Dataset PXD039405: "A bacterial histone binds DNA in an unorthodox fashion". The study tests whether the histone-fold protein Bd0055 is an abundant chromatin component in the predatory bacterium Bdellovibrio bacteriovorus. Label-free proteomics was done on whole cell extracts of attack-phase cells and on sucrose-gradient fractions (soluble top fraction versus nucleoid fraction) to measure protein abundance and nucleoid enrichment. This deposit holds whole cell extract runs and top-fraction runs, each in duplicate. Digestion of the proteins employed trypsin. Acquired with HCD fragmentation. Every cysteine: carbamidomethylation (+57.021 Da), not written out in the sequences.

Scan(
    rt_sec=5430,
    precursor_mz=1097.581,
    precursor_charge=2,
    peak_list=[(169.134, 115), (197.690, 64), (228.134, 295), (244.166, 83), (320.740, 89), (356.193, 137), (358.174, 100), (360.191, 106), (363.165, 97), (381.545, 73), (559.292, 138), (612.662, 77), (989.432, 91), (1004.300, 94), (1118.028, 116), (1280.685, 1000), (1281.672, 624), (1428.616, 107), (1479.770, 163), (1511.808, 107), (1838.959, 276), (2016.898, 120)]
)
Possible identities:
1. VQQPVYAQPVQVQQVEEPK [90%]
Chemical formula: C98H156N26O31
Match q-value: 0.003
Organism: Bdellovibrio bacteriovorus
Identified fragments:
228.134 b2
244.166 y2
356.193 b3
360.191 PVY internal
363.165 YAQ internal
1280.685 y11
1479.770 y13
1838.959 y16